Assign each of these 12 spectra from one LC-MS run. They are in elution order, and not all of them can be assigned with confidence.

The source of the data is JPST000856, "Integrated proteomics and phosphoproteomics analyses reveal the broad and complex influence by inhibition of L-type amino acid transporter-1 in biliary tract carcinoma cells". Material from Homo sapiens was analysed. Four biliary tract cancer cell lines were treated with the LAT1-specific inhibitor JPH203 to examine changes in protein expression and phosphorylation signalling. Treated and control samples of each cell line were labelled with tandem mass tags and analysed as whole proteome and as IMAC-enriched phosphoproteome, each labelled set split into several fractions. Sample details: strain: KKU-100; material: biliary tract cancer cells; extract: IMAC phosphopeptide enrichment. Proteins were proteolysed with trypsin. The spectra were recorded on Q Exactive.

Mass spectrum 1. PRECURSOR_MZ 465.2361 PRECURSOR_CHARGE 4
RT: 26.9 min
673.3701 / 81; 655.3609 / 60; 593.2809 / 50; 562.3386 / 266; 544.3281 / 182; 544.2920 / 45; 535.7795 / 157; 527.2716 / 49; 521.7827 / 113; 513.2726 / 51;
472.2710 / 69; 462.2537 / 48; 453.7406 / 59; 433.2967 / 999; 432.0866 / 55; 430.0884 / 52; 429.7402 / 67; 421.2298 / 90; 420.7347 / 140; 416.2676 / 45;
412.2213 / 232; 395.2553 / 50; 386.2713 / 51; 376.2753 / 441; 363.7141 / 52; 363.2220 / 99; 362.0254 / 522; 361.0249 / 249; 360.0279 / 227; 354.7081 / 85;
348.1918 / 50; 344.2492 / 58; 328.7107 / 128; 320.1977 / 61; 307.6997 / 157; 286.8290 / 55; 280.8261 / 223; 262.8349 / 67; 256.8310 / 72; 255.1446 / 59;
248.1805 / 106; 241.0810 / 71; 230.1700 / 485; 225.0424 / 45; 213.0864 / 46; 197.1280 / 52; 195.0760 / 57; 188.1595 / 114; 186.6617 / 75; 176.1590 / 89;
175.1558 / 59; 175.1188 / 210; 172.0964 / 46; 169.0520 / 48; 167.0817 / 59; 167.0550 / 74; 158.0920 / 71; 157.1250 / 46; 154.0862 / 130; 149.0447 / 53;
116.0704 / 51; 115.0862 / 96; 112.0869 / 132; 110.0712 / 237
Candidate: [+229.1629]-RNRS[+79.9663]DTEQEGK[+229.1629]
Estimated probability: 0.90
Lower-ranked matches: [+229.1629]-RNRSDT[+79.9663]EQEGK[+229.1629] (0.10)
The doubt is over which residue is modified.
Organism: Homo sapiens
Annotated peaks, taking the likeliest candidate: y2 (433.2967), tag ion (230.1700), y1 (376.2753), y3 (562.3386), y3-H2O (544.3281), b7-H3PO4++ (535.7795), b5-H3PO4++ (420.7347), imm. R-NH3 (112.0869), b3++ (328.7107), b4-H3PO4++ (363.2220), y4-NH3 (673.3701), b3-NH3++ (320.1977), b1 (386.2713), y2-NH3 (416.2676)

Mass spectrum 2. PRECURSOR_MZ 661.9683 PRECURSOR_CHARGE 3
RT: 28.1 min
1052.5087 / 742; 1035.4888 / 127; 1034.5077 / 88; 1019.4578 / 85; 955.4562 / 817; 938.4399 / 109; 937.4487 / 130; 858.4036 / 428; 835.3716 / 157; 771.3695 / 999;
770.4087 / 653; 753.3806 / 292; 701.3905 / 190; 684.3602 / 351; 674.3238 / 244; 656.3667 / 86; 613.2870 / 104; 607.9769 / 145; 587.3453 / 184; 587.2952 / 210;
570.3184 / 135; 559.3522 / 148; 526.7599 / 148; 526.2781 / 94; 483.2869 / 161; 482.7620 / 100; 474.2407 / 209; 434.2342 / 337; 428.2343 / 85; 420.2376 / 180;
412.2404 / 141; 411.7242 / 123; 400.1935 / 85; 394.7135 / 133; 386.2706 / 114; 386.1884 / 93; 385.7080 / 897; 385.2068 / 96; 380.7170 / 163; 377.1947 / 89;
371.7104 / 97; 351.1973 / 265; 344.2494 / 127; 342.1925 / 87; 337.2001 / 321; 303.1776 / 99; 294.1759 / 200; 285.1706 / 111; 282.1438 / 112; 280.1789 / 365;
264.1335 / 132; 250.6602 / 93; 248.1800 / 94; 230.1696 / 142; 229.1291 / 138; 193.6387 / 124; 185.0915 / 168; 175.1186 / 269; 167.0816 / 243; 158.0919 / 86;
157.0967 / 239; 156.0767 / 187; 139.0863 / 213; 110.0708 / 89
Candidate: [+229.1629]-RNSNS[+79.9663]PPSPSSM[+15.9949]NQR
Estimated probability: 0.99
Lower-ranked matches: n/a
Organism: Homo sapiens
Annotated peaks: y7-CH4SO (771.3695), b5-H3PO4++ (385.7080), y9-CH4SO (955.4562), y10-CH4SO (1052.5087), b5-H3PO4 (770.4087), y8-CH4SO (858.4036), b4-NH3 (684.3602), b6-H3PO4++ (434.2342), y1 (175.1186), b4++ (351.1973), y6-CH4SO (674.3238), b3++ (294.1759), b4 (701.3905), b3 (587.3453), b2-NH3 (483.2869), y7 (835.3716), a3 (559.3522), tag ion (230.1696), b3-NH3 (570.3184), int PPS-H2O (264.1335), b1++ (193.6387), b1 (386.2706), int PPS (282.1438), b3-H2O++ (285.1706), b7-H3PO4++ (482.7620), y2 (303.1776), b8-H3PO4++ (526.2781), b2++ (250.6602), b4-H2O++ (342.1925), y1-NH3 (158.0919), y9 (1019.4578), y3-NH3 (400.1935)

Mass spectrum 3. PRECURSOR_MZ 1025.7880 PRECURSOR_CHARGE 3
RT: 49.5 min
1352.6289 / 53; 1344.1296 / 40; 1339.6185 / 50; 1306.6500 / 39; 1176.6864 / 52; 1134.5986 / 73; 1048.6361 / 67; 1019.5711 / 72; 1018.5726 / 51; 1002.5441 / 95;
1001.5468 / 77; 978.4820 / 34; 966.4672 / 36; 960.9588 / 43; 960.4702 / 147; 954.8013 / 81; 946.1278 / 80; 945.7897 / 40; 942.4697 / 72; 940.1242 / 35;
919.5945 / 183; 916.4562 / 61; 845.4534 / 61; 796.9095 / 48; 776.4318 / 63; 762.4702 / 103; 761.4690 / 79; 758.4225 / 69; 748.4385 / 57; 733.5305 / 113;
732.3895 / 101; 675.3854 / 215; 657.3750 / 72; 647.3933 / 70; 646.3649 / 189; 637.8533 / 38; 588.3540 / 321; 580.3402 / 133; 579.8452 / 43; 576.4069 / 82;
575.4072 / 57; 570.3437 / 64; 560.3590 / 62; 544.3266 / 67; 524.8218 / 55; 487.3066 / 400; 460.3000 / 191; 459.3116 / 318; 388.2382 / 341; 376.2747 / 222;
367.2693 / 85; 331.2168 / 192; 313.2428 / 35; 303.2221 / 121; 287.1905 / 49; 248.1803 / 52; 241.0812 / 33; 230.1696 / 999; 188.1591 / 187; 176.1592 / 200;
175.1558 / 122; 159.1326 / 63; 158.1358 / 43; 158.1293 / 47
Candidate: [+229.1629]-TGVTSTS[+79.9663]DS[+79.9663]EEEGDDQEGEK[+229.1629]K[+229.1629]
Estimated probability: 0.95
Lower-ranked matches: n/a
Organism: Homo sapiens
Annotated peaks: tag ion (230.1696), b3 (487.3066), b2 (388.2382), b4 (588.3540), a3 (459.3116), y1 (376.2747), b5 (675.3854), b1 (331.2168), y4++ (460.3000), y7++ (646.3649), y4 (919.5945), y6-NH3++ (580.3402), a1 (303.2221), y2 (733.5305), y9++ (732.3895), y2++ (367.2693), b5-H2O (657.3750), a5 (647.3933), b6-H2O (758.4225), int GEK[+229.1629] (544.3266), y5 (1048.6361), b4-H2O (570.3437), b6 (776.4318), a4 (560.3590), b7-H3PO4 (845.4534), a6 (748.4385), y5++ (524.8218), y6 (1176.6864), y10++ (796.9095), y6-H2O++ (579.8452), y7-NH3++ (637.8533)

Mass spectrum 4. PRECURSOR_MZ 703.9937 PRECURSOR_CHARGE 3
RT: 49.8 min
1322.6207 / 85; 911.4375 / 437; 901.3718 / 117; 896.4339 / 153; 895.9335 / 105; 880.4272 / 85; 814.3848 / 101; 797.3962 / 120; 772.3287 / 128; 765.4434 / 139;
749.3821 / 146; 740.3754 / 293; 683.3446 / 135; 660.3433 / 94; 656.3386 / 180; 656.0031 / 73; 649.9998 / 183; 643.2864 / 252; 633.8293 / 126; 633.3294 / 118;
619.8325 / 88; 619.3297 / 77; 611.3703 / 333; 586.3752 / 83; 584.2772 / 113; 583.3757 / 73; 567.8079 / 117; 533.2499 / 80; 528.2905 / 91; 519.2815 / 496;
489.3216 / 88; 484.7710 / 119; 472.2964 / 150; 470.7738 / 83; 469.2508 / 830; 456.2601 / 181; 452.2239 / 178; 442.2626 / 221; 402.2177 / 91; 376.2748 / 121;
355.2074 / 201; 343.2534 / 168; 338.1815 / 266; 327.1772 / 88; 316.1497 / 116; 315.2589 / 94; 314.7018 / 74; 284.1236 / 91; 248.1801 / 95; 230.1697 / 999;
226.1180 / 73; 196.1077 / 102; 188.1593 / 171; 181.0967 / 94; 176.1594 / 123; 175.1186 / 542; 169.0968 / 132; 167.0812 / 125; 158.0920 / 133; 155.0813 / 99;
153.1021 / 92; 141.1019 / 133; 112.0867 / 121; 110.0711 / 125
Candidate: [+229.1629]-IERPGEGS[+79.9663]PMVDNPM[+15.9949]R
Estimated probability: 0.99
Lower-ranked matches: n/a
Organism: Homo sapiens
Annotated peaks: tag ion (230.1697), y4-CH4SO (469.2508), y1 (175.1186), b8-H3PO4++ (519.2815), y8-CH4SO (911.4375), b3-NH3 (611.3703), b12-H3PO4++ (740.3754), y3-CH4SO (355.2074), b6++ (456.2601), b1 (343.2534), b2 (472.2964), b5-NH3 (765.4434), y6-CH4SO (683.3446), y1-NH3 (158.0920), b10-H3PO4++ M+1 (633.8293), imm. R-NH3 (112.0867), b13-H3PO4++ (797.3962), b7++ (484.7710), b10-H3PO4++ (633.3294), b9-H3PO4++ (567.8079), y5-CH4SO (584.2772), y7-CH4SO (814.3848), a1 (315.2589), int PGE (284.1236), y4 (533.2499), b3++ (314.7018)

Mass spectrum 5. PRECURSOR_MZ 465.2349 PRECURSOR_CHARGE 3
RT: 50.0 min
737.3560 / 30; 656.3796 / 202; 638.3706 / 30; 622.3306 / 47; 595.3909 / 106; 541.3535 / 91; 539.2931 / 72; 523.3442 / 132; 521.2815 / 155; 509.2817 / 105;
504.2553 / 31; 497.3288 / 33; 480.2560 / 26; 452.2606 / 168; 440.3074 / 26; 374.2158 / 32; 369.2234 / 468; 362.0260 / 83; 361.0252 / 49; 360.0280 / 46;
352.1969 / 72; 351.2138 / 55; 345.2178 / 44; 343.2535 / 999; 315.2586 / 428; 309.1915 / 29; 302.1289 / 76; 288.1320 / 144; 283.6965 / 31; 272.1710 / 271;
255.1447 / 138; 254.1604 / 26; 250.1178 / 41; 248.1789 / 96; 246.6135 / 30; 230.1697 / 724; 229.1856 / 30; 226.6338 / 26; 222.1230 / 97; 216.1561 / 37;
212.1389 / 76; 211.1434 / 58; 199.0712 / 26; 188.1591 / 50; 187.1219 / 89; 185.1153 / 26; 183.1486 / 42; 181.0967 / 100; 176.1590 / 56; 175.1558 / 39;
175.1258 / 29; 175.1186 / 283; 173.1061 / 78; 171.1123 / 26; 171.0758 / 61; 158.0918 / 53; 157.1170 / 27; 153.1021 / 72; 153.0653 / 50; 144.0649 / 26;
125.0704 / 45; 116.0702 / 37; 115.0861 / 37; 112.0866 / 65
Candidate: [+229.1629]-IPTDTST[+79.9663]PPR
Estimated probability: 0.98
Lower-ranked matches: n/a
Organism: Homo sapiens
Annotated peaks: b1 (343.2535), tag ion (230.1697), y3 (369.2234), a1 (315.2586), y1 (175.1186), y2 (272.1710), b4 (656.3796), y4-H3PO4 (452.2606), y2-NH3 (255.1447), b3-H2O (523.3442), b3 (541.3535), y3-NH3 (352.1969), y5-H3PO4 (539.2931), imm. R-NH3 (112.0866), y3-H2O (351.2138), y1-NH3 (158.0918), b4-H2O (638.3706), y4-H3PO4++ (226.6338), y2-H2O (254.1604), b2 (440.3074), y3++ (185.1153)

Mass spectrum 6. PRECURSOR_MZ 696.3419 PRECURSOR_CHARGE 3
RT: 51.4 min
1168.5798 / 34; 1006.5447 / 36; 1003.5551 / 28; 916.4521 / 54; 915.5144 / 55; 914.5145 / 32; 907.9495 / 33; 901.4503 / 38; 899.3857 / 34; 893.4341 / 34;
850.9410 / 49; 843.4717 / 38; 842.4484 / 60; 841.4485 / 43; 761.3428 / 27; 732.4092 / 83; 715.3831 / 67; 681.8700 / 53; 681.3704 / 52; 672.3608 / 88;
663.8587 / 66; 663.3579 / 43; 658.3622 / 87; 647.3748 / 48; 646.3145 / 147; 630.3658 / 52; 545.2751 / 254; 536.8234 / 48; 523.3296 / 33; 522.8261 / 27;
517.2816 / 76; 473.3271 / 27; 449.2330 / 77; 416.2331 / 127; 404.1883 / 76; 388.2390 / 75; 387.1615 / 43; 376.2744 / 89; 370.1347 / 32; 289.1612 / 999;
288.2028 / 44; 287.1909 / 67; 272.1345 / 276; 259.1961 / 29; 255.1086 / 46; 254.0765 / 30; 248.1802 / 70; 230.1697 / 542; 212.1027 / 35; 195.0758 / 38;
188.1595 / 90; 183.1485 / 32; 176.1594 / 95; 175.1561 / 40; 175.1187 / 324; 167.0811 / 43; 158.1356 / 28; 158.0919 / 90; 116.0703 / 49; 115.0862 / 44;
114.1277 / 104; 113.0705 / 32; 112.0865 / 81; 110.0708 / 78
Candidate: [+229.1629]-GEELGK[+229.1629]SS[+79.9663]DLEDNR
Estimated probability: 0.55
Lower-ranked matches: [+229.1629]-GEELGK[+229.1629]S[+79.9663]SDLEDNR (0.40)
The doubt is over which residue is modified.
Organism: Homo sapiens
Annotated peaks, taking the likeliest candidate: y2 (289.1612), tag ion (230.1697), y1 (175.1187), y2-NH3 (272.1345), b3 (545.2751), y5 (646.3145), b2 (416.2331), y1-NH3 (158.0919), b9-H3PO4++ (672.3608), b4 (658.3622), imm. R-NH3 (112.0865), y3 (404.1883), a3 (517.2816), a2 (388.2390), b1 (287.1909), b5 (715.3831), a4 (630.3658), b12-H3PO4++ (850.9410), b6++ (536.8234), y3-NH3 (387.1615), a1 (259.1961), y6 (761.3428)

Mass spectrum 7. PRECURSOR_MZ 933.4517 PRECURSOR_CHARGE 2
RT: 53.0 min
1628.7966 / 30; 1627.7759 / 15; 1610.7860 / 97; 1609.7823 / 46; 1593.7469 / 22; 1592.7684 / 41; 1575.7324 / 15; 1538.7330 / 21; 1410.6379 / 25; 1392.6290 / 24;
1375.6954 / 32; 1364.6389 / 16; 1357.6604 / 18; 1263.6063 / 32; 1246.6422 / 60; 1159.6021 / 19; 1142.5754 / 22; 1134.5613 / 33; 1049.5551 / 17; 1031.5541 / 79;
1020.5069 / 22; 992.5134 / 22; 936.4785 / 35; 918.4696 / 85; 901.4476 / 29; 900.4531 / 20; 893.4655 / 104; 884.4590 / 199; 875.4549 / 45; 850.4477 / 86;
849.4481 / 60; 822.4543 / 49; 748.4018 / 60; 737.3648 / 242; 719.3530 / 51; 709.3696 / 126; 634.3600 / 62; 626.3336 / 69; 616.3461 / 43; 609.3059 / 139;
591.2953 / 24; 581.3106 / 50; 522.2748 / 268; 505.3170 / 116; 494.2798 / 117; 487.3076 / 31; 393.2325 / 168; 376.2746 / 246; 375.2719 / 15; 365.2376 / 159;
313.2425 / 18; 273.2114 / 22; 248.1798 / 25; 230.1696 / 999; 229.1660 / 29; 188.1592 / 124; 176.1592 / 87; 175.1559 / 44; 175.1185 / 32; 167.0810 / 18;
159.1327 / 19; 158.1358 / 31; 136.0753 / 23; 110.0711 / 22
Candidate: [+229.1629]-YESQLS[+79.9663]TNEEK[+229.1629]
Estimated probability: 0.95
Lower-ranked matches: n/a
Organism: Homo sapiens
Annotated peaks: tag ion (230.1696), b2 (522.2748), y1 (376.2746), b4 (737.3648), precursor-H3PO4++ (884.4590), b1 (393.2325), a1 (365.2376), b3 (609.3059), a4 (709.3696), a2 (494.2798), y2 (505.3170), b5 (850.4477), y6-H3PO4 (918.4696), y7-H3PO4 (1031.5541), y3 (634.3600), y9-H3PO4 (1246.6422), y4 (748.4018), y5 (849.4481), b4-H2O (719.3530), a3 (581.3106), a5 (822.4543), y3-H2O (616.3461), b8-H3PO4 (1134.5613), y10-H3PO4 (1375.6954), b9-H3PO4 (1263.6063), y2-H2O (487.3076), b3-H2O (591.2953), imm. Y (136.0753), y8-H3PO4 (1159.6021)

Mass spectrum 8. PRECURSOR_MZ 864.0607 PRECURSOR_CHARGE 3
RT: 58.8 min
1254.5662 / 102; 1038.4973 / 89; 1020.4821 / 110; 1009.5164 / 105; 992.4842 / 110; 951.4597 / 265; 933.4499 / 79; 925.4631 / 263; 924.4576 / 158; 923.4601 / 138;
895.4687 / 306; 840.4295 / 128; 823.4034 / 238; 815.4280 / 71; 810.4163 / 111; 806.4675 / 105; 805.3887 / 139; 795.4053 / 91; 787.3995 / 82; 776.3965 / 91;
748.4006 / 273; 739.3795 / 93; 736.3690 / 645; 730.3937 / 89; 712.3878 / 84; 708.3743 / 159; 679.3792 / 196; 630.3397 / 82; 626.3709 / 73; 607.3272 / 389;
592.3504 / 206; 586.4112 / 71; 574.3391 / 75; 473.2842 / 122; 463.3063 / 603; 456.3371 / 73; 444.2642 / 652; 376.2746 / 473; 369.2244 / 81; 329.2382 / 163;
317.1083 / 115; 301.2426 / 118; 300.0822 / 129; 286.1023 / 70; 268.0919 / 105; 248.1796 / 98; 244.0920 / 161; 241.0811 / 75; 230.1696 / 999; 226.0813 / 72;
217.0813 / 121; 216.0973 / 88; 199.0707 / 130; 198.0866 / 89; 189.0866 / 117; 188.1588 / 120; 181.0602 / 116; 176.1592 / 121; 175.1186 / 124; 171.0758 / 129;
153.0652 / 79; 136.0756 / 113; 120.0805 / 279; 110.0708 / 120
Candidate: [+229.1629]-VDYESQSTDTQNFS[+79.9663]SESK[+229.1629]
Estimated probability: 0.95
Lower-ranked matches: n/a
Organism: Homo sapiens
Annotated peaks: tag ion (230.1696), b2 (444.2642), b4 (736.3690), y2 (463.3063), y1 (376.2746), b3 (607.3272), y6-H3PO4 (895.4687), imm. F (120.0805), y5-H3PO4 (748.4006), b6 (951.4597), b5 (823.4034), y3 (592.3504), y4 (679.3792), b1 (329.2382), a4 (708.3743), a6 M+1 (924.4576), b5-H2O (805.3887), a6 (923.4601), int ES-H2O (199.0707), int ST-H2O (171.0758), int ES (217.0813), a1 (301.2426), int ST (189.0866), imm. Y (136.0756), b7-H2O (1020.4821), y7-H3PO4 (1009.5164), b9 (1254.5662), a5 (795.4053), b7 (1038.4973), int SQ-H2O (198.0866), int SQ (216.0973), b6-H2O (933.4499), y3-H2O (574.3391)

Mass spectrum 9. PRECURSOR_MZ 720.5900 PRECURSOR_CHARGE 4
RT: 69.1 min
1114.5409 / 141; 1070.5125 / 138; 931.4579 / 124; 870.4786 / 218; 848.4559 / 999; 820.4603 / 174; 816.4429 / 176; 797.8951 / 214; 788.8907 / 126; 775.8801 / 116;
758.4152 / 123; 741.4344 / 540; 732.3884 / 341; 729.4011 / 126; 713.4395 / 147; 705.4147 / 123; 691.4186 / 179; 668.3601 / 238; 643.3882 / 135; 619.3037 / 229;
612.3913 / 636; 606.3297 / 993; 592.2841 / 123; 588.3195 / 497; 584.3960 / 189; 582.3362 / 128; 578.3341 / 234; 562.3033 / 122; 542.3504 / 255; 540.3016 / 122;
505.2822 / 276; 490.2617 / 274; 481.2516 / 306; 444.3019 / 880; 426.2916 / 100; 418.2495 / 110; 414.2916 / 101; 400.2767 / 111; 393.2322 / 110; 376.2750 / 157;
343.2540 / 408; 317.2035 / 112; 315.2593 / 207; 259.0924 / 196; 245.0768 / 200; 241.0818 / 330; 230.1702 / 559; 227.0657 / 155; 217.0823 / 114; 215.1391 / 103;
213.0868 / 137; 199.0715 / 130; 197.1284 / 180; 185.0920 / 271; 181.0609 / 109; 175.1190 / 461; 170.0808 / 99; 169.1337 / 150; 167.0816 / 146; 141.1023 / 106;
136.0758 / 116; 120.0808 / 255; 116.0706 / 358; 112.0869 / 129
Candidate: [+229.1629]-STSTLEIQPSRAS[+79.9663]PTS[+79.9663]DIESVER
Estimated probability: 0.40
Lower-ranked matches: [+229.1629]-STSTLEIQPSRAS[+79.9663]PT[+79.9663]SDIESVER (0.25); [+229.1629]-STSTLEIQPS[+79.9663]RASPTS[+79.9663]DIESVER (0.10); [+229.1629]-STSTLEIQPS[+79.9663]RASPT[+79.9663]SDIESVER (0.05); another sequence or form (0.20)
The doubt is over which residue is modified.
Organism: Homo sapiens
Annotated peaks, taking the likeliest candidate: b6 (848.4559), b4 (606.3297), tag ion (230.1702), b4-H2O (588.3195), y1 (175.1190), y6 (732.3884), b3 (505.2822), y4 (490.2617), a4 (578.3341), y5 (619.3037), a6 (820.4603), y10-H3PO4 (1114.5409), imm. R-NH3 (112.0869), b1 (317.2035), b2 (418.2495)

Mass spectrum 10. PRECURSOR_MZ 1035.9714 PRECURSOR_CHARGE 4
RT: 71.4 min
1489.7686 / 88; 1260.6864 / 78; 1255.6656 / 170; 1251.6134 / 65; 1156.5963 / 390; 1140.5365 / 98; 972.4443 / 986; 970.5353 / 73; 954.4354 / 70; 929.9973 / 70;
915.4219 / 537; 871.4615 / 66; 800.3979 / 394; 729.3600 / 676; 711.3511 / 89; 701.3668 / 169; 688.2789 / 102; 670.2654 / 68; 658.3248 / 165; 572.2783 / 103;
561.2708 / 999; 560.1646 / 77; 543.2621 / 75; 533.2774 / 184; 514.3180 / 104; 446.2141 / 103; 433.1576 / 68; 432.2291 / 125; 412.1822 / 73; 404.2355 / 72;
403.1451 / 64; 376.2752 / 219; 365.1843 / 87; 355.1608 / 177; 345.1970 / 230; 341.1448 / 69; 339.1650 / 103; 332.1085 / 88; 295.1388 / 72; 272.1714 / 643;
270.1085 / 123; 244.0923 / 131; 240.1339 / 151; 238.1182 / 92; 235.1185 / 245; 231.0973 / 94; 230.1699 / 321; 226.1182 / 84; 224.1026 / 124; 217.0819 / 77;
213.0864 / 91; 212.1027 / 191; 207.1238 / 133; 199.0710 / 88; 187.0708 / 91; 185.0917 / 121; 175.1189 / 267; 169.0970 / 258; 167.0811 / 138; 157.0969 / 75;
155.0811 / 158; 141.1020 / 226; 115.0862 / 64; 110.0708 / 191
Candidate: [+229.1629]-DSEPAADGPAASEDPSATESDLPNPHVGEVSVLSSGS[+79.9663]PR
Estimated probability: 0.65
Lower-ranked matches: [+229.1629]-DSEPAADGPAASEDPSATESDLPNPHVGEVSVLS[+79.9663]SGSPR (0.15); [+229.1629]-DSEPAADGPAASEDPSATESDLPNPHVGEVSVLSS[+79.9663]GSPR (0.10)
The doubt is over which residue is modified.
Organism: Homo sapiens
Annotated peaks, taking the likeliest candidate: b3 (561.2708), b8 (972.4443), b5 (729.3600), y2 (272.1714), b7 (915.4219), b6 (800.3979), y12-H3PO4 (1156.5963), tag ion (230.1699), y1 (175.1189), int PA (169.0970), int PH (235.1185), b1 (345.1970), int PA-CO (141.1020), int PN (212.1027), imm. H (110.0708), a3 (533.2774), int PAAD (355.1608), y13-H3PO4 (1255.6656), a5 (701.3668), b4 (658.3248), int GP (155.0811), int PAA (240.1339), int PS-H2O (167.0811), int PH-CO (207.1238), int ADG (244.0923), b2 (432.2291), int DGP (270.1085), int PS (185.0917), y6-H3PO4 (572.2783), int PNPH (446.2141), b10 (1140.5365), int TE (231.0973), int AD (187.0708), int DP (213.0864), b5-H2O (711.3511), y15-H3PO4 (1489.7686), int SE-H2O (199.0710), int SED (332.1085), int GPA (226.1182), int SE (217.0819), b3-H2O (543.2621), int VG (157.0969), int PAADG (412.1822), y10-H3PO4 (970.5353), a2 (404.2355), b8-H2O (954.4354), int ADGP (341.1448), int TESD (433.1576), y9-H3PO4 (871.4615), int ASED (403.1451)

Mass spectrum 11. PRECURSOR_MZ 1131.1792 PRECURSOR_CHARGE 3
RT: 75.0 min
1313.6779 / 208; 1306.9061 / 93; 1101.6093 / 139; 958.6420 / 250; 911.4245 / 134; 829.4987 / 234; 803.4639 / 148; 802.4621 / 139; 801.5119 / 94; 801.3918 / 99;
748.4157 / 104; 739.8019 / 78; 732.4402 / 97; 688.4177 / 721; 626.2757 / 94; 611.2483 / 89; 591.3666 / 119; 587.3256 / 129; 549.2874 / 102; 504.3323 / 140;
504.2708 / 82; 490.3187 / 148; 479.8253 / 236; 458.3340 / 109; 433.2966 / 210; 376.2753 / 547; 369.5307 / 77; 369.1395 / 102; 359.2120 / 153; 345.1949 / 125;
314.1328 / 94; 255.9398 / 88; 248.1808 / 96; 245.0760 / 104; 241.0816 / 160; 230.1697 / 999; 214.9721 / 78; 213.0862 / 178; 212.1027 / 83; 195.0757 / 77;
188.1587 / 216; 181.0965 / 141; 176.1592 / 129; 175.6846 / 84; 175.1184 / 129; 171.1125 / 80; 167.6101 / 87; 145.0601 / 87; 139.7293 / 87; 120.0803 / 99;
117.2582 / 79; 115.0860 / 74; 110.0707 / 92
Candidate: [+229.1629]-EEGS[+79.9663]LS[+79.9663]DTEADAVSGQLPDPTTNPSAGK[+229.1629]
Estimated probability: 0.30
Lower-ranked matches: [+229.1629]-EEGS[+79.9663]LSDT[+79.9663]EADAVSGQLPDPTTNPSAGK[+229.1629] (0.15); [+229.1629]-EEGSLS[+79.9663]DT[+79.9663]EADAVSGQLPDPTTNPSAGK[+229.1629] (0.15); [+229.1629]-EEGSLS[+79.9663]DTEADAVS[+79.9663]GQLPDPTTNPSAGK[+229.1629] (0.15); another sequence or form (0.25)
The doubt is over which residue is modified.
Annotated peaks, taking the likeliest candidate: tag ion (230.1697), y5 (688.4177), y1 (376.2753), y2 (433.2966), y11 (1313.6779), b1 (359.2120), y3 (504.3323), y9 (1101.6093), y6 (802.4621), y4 (591.3666), int DPT (314.1328), int PDPTTN (626.2757)

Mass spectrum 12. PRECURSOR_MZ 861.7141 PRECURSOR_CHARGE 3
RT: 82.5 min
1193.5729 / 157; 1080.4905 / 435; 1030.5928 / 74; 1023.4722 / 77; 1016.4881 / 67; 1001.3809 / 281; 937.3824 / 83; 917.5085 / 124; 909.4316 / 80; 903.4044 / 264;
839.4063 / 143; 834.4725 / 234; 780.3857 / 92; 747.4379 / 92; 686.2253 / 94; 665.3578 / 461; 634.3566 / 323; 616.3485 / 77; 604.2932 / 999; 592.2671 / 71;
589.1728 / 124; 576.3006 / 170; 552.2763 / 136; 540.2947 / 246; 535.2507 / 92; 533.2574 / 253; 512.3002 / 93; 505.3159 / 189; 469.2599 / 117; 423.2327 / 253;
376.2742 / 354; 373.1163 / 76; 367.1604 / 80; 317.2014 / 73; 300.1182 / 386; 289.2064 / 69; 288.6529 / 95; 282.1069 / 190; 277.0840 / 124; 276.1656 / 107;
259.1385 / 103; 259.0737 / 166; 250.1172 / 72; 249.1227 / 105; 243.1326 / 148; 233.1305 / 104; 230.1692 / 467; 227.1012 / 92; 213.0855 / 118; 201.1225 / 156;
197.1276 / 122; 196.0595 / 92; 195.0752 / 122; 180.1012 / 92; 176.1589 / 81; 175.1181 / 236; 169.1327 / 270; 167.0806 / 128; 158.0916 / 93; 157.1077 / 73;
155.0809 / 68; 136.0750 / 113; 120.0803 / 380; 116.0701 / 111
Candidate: [+229.1629]-SM[+15.9949]S[+79.9663]APSDLEM[+15.9949]IGNEDLEFTR
Estimated probability: 0.90
Lower-ranked matches: [+229.1629]-SM[+15.9949]SAPS[+79.9663]DLEM[+15.9949]IGNEDLEFTR (0.05)
The doubt is over which residue is modified.
Organism: Homo sapiens
Annotated peaks, taking the likeliest candidate: b4-H3PO4 (604.2932), tag ion (230.1692), y5 (665.3578), y9 (1080.4905), int PSD (300.1182), imm. F (120.0803), b7 (1001.3809), b7-H3PO4 (903.4044), b3-H3PO4 (533.2574), y3 (423.2327), y1 (175.1181), int PSD-H2O (282.1069), int EM[+15.9949]-H2O (259.0737), y10 (1193.5729), int LE (243.1326), y4 (552.2763), int EM[+15.9949] (277.0840), y2 (276.1656), int FT (249.1227), y2-NH3 (259.1385), y1-NH3 (158.0916), y4-NH3 (535.2507), y6 (780.3857), b7-CH4SO (937.3824), y7 (909.4316), y8 (1023.4722), y1-H2O (157.1077), b1 (317.2014), a1 (289.2064), b8-H3PO4 (1016.4881)